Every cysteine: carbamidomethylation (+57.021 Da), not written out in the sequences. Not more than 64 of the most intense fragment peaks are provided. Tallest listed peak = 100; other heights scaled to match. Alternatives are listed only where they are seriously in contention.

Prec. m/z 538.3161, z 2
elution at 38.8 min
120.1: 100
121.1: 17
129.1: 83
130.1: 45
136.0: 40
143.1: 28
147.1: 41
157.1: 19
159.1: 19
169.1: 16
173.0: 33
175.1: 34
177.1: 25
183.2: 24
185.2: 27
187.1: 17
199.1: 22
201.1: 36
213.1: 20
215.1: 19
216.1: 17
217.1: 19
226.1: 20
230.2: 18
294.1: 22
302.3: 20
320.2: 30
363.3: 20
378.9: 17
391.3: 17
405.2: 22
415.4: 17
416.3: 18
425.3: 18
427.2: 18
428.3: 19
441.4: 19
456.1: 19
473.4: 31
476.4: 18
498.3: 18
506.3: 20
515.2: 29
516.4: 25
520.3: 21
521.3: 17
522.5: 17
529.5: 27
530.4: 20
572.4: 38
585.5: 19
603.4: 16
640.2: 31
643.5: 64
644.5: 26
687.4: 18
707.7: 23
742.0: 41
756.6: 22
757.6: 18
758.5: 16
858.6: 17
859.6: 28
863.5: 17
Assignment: GDFLAVIGRK [99%]
Mods: none
Precursor mass error: -0.9 ppm
Intensity explained: 33%
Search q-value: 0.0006
Measured neutral mass: 1074.618 Da
Annotation: 120.1 is imm. F | 129.1 is y1-H2O+ | 147.1 is y1+ | 173.0 is b2+ | 320.2 is b3+ | 378.9 is y7++ | 405.2 is a4+ | 473.4 is y4+ | 529.5 is precursor-H2O++ | 572.4 is y5+ | 603.4 is b6+ | 643.5 is y6+ | 644.5 is y6+ 13C | 756.6 is y7+

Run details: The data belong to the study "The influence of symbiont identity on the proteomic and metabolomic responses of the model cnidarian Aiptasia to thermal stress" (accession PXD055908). Sample species: Exaiptasia diaphana. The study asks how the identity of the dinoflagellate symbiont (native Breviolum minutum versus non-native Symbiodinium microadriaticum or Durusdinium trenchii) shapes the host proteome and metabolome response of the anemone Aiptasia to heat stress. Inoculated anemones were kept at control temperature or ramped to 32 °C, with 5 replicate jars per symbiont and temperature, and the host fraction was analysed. Conditions of this sample: material: host tissue fraction (symbionts removed). Protease used: trypsin. Fragmentation was carried out by HCD, with Orbitrap Fusion Lumos as the instrument. Fragment m/z values are accurate only to about 0.5.